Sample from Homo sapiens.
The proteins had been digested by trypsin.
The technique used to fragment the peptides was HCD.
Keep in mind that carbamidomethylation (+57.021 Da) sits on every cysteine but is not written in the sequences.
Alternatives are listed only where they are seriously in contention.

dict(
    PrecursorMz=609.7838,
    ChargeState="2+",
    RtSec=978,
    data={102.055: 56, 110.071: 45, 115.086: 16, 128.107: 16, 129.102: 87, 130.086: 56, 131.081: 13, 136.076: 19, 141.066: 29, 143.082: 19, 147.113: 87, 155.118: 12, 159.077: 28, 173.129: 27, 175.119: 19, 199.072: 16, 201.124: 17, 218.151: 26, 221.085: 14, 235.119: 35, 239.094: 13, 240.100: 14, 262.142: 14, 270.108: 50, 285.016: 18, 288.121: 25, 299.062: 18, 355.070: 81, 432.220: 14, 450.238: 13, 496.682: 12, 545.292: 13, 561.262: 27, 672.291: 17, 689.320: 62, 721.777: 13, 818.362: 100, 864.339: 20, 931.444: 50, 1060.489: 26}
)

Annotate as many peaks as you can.
102.055 (immonium E), 131.081 (a2), 141.066 (b2-H2O), 159.077 (b2), 175.119 (y1), 270.108 (b3-H2O), 288.121 (b3), 432.220 (y3), 561.262 (y4), 672.291 (y5-NH3), 689.320 (y5), 818.362 (y6), 931.444 (y7), 1060.489 (y8)

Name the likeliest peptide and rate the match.
ASELEQEQER (very high, 99%)

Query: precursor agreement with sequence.
The mass error is +0.5 ppm, as the calculated m/z is 609.7835.

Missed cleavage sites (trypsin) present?
Missed sites: 0.

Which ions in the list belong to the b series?
b2 and b3.

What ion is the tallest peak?
m/z 818.362 is assigned as y6, that is, the last 6 residues (EQEQER), charge 1+.